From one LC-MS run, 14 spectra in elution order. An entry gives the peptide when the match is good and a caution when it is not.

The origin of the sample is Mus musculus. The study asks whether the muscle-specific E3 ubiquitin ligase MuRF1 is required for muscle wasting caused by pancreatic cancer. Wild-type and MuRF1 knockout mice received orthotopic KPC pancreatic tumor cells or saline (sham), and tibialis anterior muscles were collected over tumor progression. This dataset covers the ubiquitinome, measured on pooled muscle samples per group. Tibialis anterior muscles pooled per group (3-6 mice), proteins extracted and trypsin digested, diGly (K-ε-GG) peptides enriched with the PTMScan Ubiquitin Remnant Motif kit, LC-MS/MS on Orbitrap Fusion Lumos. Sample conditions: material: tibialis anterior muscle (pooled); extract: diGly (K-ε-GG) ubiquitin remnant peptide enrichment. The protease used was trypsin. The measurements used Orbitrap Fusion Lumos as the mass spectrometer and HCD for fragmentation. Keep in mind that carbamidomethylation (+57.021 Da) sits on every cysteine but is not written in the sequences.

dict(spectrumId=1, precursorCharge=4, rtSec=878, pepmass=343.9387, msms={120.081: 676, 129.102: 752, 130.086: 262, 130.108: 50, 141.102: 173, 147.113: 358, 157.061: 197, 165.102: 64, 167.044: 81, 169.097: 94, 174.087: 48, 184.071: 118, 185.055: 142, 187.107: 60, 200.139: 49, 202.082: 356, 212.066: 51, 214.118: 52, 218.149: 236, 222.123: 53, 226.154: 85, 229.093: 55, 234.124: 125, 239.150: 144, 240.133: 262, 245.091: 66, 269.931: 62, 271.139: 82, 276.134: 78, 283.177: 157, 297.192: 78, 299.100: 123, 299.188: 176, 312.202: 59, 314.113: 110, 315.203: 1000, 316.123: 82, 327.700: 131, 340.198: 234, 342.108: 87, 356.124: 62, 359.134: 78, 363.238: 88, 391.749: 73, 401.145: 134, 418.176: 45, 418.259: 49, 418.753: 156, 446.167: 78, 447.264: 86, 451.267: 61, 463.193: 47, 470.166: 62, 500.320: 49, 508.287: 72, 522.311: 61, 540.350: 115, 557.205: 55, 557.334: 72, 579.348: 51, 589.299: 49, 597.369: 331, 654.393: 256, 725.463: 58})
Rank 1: SNNFQKPK(+114.04)PAK (very strong)
Precursor mass error: -0.1 ppm | Bond coverage: 9 of 10 | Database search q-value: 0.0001
Labelled peaks: y3 315.203 | y1-H2O 129.102 | immonium F 120.081 | y1 147.113 | b2 202.082 | y1-NH3 130.086 | y5 654.393 | y2 218.149 | int. PK(+114.04) 340.198 | int. PA-CO 141.102 | b2-NH3 185.055 | y5²⁺ 327.700 | b3-NH3 299.100 | b2-H2O 184.071 | int. PA 169.097 | y7-NH3²⁺ 447.264 | int. KP 226.154 | b3 316.123 | y3-H2O 297.192 | b4-NH3 446.167 | int. FQ 276.134 | y6²⁺ 391.749 | int. PK(+114.04)PA 508.287 | y4 557.334 | int. PK(+114.04)-CO 312.202 | int. NN 229.093 | y2-H2O 200.139 | a2 174.087 | b4 463.193

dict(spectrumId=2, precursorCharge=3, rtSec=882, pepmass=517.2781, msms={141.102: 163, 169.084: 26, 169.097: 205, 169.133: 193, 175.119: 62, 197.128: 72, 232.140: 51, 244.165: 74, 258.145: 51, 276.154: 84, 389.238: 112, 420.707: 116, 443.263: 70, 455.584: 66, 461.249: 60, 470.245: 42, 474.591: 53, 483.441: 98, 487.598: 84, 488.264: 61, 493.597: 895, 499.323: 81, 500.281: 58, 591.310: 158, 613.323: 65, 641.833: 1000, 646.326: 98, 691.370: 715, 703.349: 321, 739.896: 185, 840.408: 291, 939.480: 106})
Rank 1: APVTK(+114.04)VHGGAGSAQR (very strong)
Precursor mass error: +0.2 ppm | Bond coverage: 10 of 14 | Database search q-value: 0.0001 | From protein: PDZ and LIM domain protein 3 (Pdlim3, O70209)
Labelled peaks: y12²⁺ 641.833 | y14³⁺ 493.597 | y13²⁺ 691.370 | y8 703.349 | y9 840.408 | b2 169.097 | int. PV-CO 169.133 | y14²⁺ 739.896 | a2 141.102 | y11²⁺ 591.310 | y9²⁺ 420.707 | y10 939.480 | y7 646.326 | int. PV 197.128 | int. VTK(+114.04) 443.263 | y1 175.119 | y4 461.249 | y10²⁺ 470.245

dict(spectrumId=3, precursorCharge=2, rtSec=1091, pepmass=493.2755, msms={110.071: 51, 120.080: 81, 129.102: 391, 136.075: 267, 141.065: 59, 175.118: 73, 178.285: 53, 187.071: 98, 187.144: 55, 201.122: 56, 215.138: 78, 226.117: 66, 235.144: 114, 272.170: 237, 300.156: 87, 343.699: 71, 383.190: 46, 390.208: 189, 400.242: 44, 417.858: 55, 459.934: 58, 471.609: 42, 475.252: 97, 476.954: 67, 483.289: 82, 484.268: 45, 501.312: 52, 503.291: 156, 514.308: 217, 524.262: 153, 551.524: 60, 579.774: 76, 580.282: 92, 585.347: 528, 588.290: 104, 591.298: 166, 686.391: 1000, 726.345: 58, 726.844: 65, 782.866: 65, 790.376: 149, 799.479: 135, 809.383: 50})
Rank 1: ADITAK(+114.04)PR (very strong)
Precursor mass error: +1.2 ppm | Bond coverage: 6 of 7 | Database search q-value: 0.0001 | From protein: Myosin-binding protein H (Mybph, P70402)
Labelled peaks: y5 686.391 | y4 585.347 | y2 272.170 | y3 514.308 | y6 799.479 | b2 187.071 | b3 300.156 | int. IT 215.138 | y1 175.118 | y5²⁺ 343.699 | int. IT-CO 187.144 | b4-H2O 383.190 | parent-H2O²⁺ 484.268 | y6²⁺ 400.242

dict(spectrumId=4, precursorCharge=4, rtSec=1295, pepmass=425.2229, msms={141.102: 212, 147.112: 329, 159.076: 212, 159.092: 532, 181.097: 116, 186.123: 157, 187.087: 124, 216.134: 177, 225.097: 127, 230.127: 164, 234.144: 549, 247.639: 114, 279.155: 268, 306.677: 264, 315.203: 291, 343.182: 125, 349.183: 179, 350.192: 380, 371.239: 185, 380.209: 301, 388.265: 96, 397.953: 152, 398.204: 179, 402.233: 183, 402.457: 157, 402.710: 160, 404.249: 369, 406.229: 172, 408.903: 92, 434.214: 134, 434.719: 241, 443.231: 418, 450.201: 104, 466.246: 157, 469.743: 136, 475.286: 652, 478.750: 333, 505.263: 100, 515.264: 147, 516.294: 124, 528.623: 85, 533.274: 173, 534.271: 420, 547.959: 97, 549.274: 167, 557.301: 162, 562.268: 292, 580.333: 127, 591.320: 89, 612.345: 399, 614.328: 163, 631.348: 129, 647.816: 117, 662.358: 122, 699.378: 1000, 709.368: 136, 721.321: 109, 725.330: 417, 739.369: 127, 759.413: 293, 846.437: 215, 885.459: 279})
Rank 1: KGK(+114.04)GEQAWSHAGISK (weak); K(+114.04)GKGEQAWSHAGISK (weak)
From protein: Titin (Ttn, A2ASS6)
Labelled peaks for the leading candidate: y7 699.378 | y5 475.286 | y2 234.144 | immonium W 159.092 | y10-NH3²⁺ 534.271 | y8²⁺ 443.231 | y6 612.345 | y7²⁺ 350.192 | y4 404.249 | y9²⁺ 478.750 | y1 147.112 | y8 885.459 | y6²⁺ 306.677 | y8-NH3²⁺ 434.719 | b7-H2O²⁺ 398.204 | y2-H2O 216.134 | b5 614.328 | b2 186.123 | y9-H2O²⁺ 469.743 | int. SH 225.097 | b11²⁺ 647.816

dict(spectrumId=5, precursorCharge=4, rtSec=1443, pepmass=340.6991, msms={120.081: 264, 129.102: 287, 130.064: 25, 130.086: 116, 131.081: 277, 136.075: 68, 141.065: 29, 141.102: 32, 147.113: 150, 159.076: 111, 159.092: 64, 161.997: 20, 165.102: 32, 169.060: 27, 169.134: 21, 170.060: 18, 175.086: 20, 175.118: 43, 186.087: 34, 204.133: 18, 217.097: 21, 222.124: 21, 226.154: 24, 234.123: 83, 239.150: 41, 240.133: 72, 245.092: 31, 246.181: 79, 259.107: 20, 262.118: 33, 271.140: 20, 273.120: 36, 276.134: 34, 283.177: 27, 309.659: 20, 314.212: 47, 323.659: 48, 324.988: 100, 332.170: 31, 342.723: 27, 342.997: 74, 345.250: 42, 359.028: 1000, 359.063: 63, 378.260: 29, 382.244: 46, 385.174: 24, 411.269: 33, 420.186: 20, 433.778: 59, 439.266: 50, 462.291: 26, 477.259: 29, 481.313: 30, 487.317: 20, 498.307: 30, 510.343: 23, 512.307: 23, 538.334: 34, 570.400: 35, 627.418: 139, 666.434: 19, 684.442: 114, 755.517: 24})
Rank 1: SANFQKPK(+114.04)VVK (very strong)
Precursor mass error: +0.2 ppm | Bond coverage: 7 of 10 | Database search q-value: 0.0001 | From protein: Myosin-2 (Myh2, G3UW82)
Labelled peaks: y1-H2O 129.102 | a2 131.081 | immonium F 120.081 | y1 147.113 | y1-NH3 130.086 | y5 684.442 | b2 159.076 | y2 246.181 | int. PK(+114.04)V 439.266 | y3 345.250 | b3 273.120 | int. PK(+114.04)VV 538.334 | b2-H2O 141.065 | y5²⁺ 342.723 | y7-NH3²⁺ 462.291 | b4 420.186

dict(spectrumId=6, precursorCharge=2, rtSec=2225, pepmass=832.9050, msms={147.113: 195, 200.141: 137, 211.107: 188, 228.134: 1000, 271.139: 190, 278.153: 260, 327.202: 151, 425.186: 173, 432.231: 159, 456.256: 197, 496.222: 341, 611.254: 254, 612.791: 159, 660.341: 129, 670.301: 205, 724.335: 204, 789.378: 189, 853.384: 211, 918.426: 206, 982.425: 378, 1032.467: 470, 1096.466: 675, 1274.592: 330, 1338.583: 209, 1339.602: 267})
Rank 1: LNVK(+114.04)NEELDAM(+15.99)MK (strong); LNVK(+114.04)NEELDAMM(+15.99)K (very weak)
Precursor mass error: +2.7 ppm | Bond coverage: 11 of 12 | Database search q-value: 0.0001
Labelled peaks for the leading candidate: b2 228.134 | y9 1096.466 | y9-CH4SO 1032.467 | y8 982.425 | y4 496.222 | y2 278.153 | y5 611.254 | y7 853.384 | y10 1338.583 | y8-CH4SO 918.426 | y6 724.335 | int. NVK(+114.04) 456.256 | y1 147.113 | y7-CH4SO 789.378 | b2-NH3 211.107 | y3 425.186 | y4-CH4SO 432.231 | b3 327.202 | a2 200.141 | y6-CH4SO 660.341

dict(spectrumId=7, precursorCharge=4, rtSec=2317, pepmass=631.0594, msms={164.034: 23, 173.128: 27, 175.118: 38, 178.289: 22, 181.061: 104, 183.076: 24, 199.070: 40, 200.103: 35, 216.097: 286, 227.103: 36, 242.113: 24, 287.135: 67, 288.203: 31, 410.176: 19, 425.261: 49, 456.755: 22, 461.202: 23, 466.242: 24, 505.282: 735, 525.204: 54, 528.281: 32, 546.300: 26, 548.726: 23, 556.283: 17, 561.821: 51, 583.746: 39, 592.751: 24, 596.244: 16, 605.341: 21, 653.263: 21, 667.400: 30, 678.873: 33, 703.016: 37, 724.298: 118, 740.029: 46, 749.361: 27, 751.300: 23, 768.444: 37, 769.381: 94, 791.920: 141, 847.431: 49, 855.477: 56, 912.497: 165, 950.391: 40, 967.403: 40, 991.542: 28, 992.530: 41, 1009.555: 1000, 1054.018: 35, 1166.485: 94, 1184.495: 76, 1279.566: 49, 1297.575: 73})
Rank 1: SQAQDSGHQPEFSLPGSTK(+114.04)HLR (very strong)
Precursor mass error: -0.8 ppm | Bond coverage: 15 of 21 | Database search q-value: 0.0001 | From protein: Myomegalin (Pde4dip, Q80YT7)
Labelled peaks: y8 1009.555 | y8²⁺ 505.282 | b2 216.097 | y7 912.497 | y13²⁺ 791.920 | y20³⁺ 769.381 | b3 287.135 | y6 855.477 | y9²⁺ 561.821 | y3 425.261 | y14-NH3²⁺ 847.431 | y8-NH3 992.530 | b2-NH3 199.070 | y1 175.118 | y5 768.444 | y18³⁺ 703.016 | int. PE 227.103 | y18²⁺ 1054.018 | int. QA 200.103 | y11²⁺ 678.873 | y13³⁺ 528.281 | y2 288.203 | y4 667.400 | y8-H2O 991.542 | int. PGS 242.113 | int. PEFS 461.202 | y7²⁺ 456.755 | y10²⁺ 605.341 | int. SGHQ 410.176

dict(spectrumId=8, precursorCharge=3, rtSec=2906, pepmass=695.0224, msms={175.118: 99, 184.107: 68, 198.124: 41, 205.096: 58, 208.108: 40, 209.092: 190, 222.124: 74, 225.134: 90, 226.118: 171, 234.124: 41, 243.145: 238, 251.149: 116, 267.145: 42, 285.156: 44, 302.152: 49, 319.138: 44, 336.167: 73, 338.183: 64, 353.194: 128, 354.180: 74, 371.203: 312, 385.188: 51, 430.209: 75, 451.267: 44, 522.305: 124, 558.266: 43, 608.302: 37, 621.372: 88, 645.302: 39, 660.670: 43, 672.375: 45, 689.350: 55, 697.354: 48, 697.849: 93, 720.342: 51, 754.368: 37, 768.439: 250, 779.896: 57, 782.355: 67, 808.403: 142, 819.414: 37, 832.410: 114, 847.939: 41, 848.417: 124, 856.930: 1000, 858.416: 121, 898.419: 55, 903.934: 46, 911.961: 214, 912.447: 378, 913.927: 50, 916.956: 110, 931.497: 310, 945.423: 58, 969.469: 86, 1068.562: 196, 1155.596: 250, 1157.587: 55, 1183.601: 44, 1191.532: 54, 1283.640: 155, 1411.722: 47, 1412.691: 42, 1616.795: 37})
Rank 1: NKQPGFQQSHYFVALYR (very strong)
Precursor mass error: +0.9 ppm | Bond coverage: 15 of 16 | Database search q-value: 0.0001 | From protein: SH3 and cysteine-rich domain-containing protein 3 (Stac3, Q8BZ71)
Labelled peaks: y14²⁺ 856.930 | y15-NH3²⁺ 912.447 | b3 371.203 | y7 931.497 | y6 768.439 | y9 1155.596 | b2 243.145 | y15-H2O²⁺ 911.961 | y8 1068.562 | b2-NH3 226.118 | y10 1283.640 | y13²⁺ 808.403 | b3-H2O 353.194 | y4 522.305 | y14-NH3²⁺ 848.417 | y1 175.118 | y11-NH3²⁺ 697.849 | b2-H2O 225.134 | y5 621.372 | int. QPGF 430.209 | b3-NH3 354.180 | y2 338.183 | int. GF 205.096 | y12²⁺ 779.896 | parent-NH3³⁺ 689.350 | int. PGF 302.152 | y11-H2O²⁺ 697.354 | y11 1411.722 | y3 451.267 | int. PGFQQ 558.266 | int. PGFQQS 645.302

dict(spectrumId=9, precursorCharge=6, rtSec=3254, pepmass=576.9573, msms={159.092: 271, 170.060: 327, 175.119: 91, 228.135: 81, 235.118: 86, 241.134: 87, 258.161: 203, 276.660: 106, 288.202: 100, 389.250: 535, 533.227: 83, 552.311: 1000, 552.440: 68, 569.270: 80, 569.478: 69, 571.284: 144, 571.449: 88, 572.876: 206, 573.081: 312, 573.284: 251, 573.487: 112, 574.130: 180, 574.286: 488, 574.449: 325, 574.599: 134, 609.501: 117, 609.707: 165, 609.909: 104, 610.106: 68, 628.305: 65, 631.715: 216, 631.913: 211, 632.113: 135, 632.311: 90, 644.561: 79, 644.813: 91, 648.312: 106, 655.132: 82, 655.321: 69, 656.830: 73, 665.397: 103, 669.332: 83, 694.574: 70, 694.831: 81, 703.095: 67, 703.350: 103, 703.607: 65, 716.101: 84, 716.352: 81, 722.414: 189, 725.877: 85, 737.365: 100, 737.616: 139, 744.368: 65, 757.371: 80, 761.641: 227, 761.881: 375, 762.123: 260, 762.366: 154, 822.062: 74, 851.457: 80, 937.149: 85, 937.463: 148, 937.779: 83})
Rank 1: WVQPHWSGDRATLTFSHLNKEDEGLYTIR (strong)
Precursor mass error: -0.3 ppm | Bond coverage: 9 of 28 | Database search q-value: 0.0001 | From protein: Myomesin-1 (Myom1, Q62234)
Labelled peaks: y4 552.311 | y3 389.250 | immonium W 159.092 | a2 258.161 | y6 722.414 | y4²⁺ 276.660 | y5 665.397 | y2 288.202 | y1 175.119 | y12²⁺ 725.877 | y11²⁺ 669.332 | y7 851.457

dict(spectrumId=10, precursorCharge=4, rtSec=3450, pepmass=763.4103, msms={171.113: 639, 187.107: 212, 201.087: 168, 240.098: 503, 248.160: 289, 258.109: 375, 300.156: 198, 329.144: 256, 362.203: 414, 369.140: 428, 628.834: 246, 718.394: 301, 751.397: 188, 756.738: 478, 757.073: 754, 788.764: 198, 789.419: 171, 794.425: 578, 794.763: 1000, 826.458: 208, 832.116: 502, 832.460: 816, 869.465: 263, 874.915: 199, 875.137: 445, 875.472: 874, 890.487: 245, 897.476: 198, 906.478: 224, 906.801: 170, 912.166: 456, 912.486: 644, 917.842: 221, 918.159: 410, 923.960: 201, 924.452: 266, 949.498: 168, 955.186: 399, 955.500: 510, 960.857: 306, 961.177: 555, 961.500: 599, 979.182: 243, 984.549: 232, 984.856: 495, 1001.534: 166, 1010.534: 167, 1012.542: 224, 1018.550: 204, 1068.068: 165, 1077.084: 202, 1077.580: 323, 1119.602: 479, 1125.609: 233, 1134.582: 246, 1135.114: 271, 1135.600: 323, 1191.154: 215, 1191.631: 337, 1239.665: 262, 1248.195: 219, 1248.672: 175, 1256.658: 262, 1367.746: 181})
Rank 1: VAEQELLDASERVQLLHTQNTSLINTK (very strong)
Precursor mass error: +2.5 ppm | Bond coverage: 13 of 26 | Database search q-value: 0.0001 | From protein: Myosin-4 (Myh4, Q5SX39)
Labelled peaks: y21³⁺ 13C 794.763 | y23³⁺ 13C 875.472 | y20³⁺ 13C 757.073 | b2 171.113 | y21³⁺ 794.425 | y22³⁺ 832.116 | y10 1119.602 | y20³⁺ 756.738 | y23³⁺ 875.137 | y3 362.203 | y19²⁺ 13C 1077.580 | y19³⁺ 718.394 | y2 248.160 | y11 1256.658 | int. AEQ 329.144 | y11²⁺ 628.834 | y20²⁺ 1134.582 | y8 890.487 | y20-H2O²⁺ 1125.609 | y21²⁺ 1191.154 | y9 1018.550 | y19²⁺ 1077.084 | b3 300.156 | y9-NH3 1001.534 | y19-H2O²⁺ 1068.068

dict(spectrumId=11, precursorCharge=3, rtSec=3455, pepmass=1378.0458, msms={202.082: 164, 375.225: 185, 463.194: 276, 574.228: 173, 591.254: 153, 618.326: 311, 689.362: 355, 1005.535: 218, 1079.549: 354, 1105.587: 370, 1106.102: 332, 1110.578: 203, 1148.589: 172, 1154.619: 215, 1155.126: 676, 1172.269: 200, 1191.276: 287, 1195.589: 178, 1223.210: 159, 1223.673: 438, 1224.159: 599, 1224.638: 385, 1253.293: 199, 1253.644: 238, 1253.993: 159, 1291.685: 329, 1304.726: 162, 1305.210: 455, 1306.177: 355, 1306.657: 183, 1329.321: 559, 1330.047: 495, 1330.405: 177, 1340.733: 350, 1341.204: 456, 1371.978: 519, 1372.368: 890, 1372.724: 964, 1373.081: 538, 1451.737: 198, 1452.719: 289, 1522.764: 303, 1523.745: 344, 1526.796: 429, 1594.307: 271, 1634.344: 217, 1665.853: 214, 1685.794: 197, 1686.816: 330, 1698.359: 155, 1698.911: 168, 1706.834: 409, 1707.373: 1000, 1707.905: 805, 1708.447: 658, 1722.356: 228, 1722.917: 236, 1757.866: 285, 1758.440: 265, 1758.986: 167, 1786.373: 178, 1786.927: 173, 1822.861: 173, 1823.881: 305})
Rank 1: SNNFQKPKPTKGKAEAHFSLVHYAGTVDYNIAGWLDK (strong)
Precursor mass error: +4.6 ppm | Bond coverage: 15 of 36 | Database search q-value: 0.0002 | From protein: Myosin, heavy polypeptide 13, skeletal muscle (Myh13, B1AR69)
Labelled peaks: y31²⁺ 1707.373 | parent-NH3³⁺ 1372.368 | b22²⁺ 1224.159 | b24²⁺ 1341.204 | y6 689.362 | y9 1079.549 | b20²⁺ 1106.102 | y5 618.326 | y14 1522.764 | b32²⁺ 1757.866 | b4 463.194 | b11-NH3 1253.644 | b31²⁺ 1722.356 | b30²⁺ 1665.853 | y13 1451.737 | y15 1685.794 | y3 375.225 | b33²⁺ 1786.373 | y16 1822.861 | b5-NH3 574.228 | b2 202.082 | y31-H2O²⁺ 1698.359 | b5 591.254

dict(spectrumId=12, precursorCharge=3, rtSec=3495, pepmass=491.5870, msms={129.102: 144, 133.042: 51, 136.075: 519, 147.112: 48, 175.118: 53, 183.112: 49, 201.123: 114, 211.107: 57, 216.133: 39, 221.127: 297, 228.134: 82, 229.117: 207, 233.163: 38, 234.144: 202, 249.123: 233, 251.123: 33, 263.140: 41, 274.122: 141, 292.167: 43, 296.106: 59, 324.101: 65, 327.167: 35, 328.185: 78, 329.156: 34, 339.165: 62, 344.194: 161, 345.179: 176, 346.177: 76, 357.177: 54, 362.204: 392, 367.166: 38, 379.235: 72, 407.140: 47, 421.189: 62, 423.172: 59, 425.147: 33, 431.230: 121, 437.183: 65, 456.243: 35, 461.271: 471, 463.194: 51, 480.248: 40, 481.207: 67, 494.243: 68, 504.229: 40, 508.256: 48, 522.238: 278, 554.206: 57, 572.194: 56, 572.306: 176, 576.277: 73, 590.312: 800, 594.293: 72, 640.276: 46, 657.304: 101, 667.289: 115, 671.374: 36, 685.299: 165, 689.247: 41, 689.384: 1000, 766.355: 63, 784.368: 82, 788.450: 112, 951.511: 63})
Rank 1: TFLCYVVEVQSK (very strong)
Precursor mass error: +0.7 ppm | Bond coverage: 9 of 11 | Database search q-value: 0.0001 | From protein: C->U-editing enzyme APOBEC-2 (Apobec2, Q9WV35)
Labelled peaks: y6 689.384 | y5 590.312 | immonium Y 136.075 | y4 461.271 | b3 362.204 | a2 221.127 | b4 522.238 | b2 249.123 | int. VE 229.117 | y2 234.144 | y5-H2O 572.306 | y3-NH3 345.179 | b5 685.299 | b3-H2O 344.194 | y1-H2O 129.102 | int. LC 274.122 | b5-H2O 667.289 | int. VE-CO 201.123 | y7 788.450 | a5 657.304 | int. VQ 228.134 | b6 784.368 | int. VVE 328.185 | a4 494.243 | int. LCY 437.183 | int. CY 324.101 | y8 951.511 | b6-H2O 766.355 | int. EVQ-H2O 339.165 | int. FLC 421.189 | int. CY-CO 296.106 | int. CYV 423.172 | int. VE-H2O 211.107 | int. EVQ 357.177 | immonium C(cam) 133.042 | y1 147.112 | int. YV 263.140 | b4-H2O 504.229 | y2-H2O 216.133 | y6-H2O 671.374 | int. VEVQ 456.243

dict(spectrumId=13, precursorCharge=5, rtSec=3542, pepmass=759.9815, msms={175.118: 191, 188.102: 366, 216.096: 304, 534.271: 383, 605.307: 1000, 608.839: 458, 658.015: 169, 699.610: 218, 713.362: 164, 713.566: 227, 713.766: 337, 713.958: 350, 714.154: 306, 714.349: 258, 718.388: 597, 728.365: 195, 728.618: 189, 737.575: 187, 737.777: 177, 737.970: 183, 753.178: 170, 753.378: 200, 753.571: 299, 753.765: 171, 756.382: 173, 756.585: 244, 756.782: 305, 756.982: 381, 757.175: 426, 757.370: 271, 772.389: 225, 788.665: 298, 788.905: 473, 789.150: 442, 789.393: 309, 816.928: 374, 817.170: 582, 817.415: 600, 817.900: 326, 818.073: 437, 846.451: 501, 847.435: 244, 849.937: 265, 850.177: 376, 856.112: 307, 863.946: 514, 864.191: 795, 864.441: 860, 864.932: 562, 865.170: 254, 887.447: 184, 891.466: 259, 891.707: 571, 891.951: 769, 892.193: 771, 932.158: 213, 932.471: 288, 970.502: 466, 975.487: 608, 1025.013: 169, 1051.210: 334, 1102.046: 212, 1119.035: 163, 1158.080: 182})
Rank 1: NTQGMLK(+114.04)DTQLHLDDALRGQDDLKEQLAMVER (strong)
Precursor mass error: +0.8 ppm | Bond coverage: 14 of 31 | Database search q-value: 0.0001 | From protein: Myosin-4 (Myh4, Q5SX39)
Labelled peaks: y5 605.307 | y8 975.487 | y6 718.388 | y7 846.451 | b13-H2O²⁺ 788.905 | y25³⁺ 970.502 | y10²⁺ 608.839 | y21³⁺ 818.073 | y4 534.271 | parent-NH3⁵⁺ 13C2 756.982 | a2 188.102 | y26³⁺ 1051.210 | b13-NH3²⁺ 789.393 | parent-NH3⁵⁺ 13C 756.782 | b2 216.096 | parent-NH3⁵⁺ 756.585 | y20³⁺ 772.389 | y24³⁺ 932.158 | y1 175.118 | b7 887.447 | y20²⁺ 1158.080 | parent-H2O⁵⁺ 756.382 | y17³⁺ 658.015

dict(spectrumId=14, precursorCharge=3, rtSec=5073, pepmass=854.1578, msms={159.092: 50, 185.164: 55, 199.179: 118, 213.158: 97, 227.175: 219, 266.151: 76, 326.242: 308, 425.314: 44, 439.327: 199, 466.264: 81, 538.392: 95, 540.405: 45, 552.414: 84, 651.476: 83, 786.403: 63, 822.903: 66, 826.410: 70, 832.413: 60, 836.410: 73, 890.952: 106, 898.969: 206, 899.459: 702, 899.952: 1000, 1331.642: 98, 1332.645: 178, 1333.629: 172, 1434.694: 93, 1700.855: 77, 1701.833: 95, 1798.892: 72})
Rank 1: LLVILVIPPAVTPGTDQLGMFTHK (strong)
Precursor mass error: +0.7 ppm | Bond coverage: 7 of 23 | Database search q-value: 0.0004 | From protein: Chitinase domain-containing protein 1 (Chid1, Q922Q9)
Labelled peaks: b3 326.242 | b2 227.175 | y17²⁺ 898.969 | b4 439.327 | a2 199.179 | y12 1331.642 | b5 552.414 | b6 651.476 | int. PPAVT 466.264 | int. PPA 266.151 | int. VILV 425.314